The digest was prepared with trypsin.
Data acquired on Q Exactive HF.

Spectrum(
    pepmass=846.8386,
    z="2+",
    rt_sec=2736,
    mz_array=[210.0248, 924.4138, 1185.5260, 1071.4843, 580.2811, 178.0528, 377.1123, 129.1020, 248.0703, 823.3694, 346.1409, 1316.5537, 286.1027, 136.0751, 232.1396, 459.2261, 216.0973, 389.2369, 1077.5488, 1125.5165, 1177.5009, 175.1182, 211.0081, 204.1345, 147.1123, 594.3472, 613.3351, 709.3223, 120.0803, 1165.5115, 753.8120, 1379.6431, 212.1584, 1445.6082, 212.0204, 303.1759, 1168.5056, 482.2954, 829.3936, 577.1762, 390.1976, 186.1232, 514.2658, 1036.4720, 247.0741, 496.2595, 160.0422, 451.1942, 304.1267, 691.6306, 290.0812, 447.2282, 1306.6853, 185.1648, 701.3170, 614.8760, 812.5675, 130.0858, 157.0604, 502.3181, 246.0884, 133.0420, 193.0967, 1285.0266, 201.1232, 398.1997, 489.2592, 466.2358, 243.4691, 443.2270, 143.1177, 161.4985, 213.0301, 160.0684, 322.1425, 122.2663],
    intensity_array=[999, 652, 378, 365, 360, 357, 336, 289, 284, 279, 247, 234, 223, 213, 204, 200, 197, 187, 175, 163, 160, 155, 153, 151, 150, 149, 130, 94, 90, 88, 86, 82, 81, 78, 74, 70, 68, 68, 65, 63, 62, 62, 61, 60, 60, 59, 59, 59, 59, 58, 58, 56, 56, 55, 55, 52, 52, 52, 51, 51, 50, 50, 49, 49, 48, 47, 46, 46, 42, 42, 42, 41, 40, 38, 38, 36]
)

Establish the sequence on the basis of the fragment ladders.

The precursor at m/z 846.8386, charge 2+, has a neutral mass of 1691.663 Da.

y series, read from the C-terminus, beginning at water plus a proton (19.018):
y1 175.1182: +156.1004 = R
y2 232.1396: +57.0214 = G
y3 303.1759: +71.0363 = A
y4 466.2358: +163.0599 = Y
y ion 580.2811: +114.0453 = tentatively N, or G + G
y ion 709.3223: +129.0412 = E
y ion 823.3694: +114.0471 = N
y ion 924.4138: +101.0444 = T
y ion 1071.4843: +147.0705 = F
y ion 1185.5260: +114.0417 = N
y ion 1316.5537: +131.0277 = M
y ion 1445.6082: +129.0545 = E
Final y -> MH+: 247.06 = a gap that may be C(+57.02) + S (this step gives no order)

b series, N-terminal end first, starting from the mass of a proton (1.007):
b2 248.0703: +247.0630 = a gap that may be C(+57.02) + S (this step gives no order)
b3 377.1123: +129.0420 = E

From these steps alone: [247.0630]EMNFTNE[114.0453]YAGR.

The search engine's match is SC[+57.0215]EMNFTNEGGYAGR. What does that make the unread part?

247.0630: SC[+57.0215], 247.063 by calculation
114.0453: GG, 114.043 by calculation
Its calculated mass is 1691.667 Da, and the precursor gives 1691.663.

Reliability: 99%
Ions assigned: 120.0803 is immonium F; 133.0420 is immonium C(cam); 136.0751 is immonium Y; 175.1182 is y1; 232.1396 is y2; 248.0703 is b2; 303.1759 is y3; 377.1123 is b3; 466.2358 is y4; 580.2811 is y6; 709.3223 is y7; 823.3694 is y8; 924.4138 is y9; 1071.4843 is y10; 1168.5056 is y11-NH3; 1185.5260 is y11; 1316.5537 is y12; 1445.6082 is y13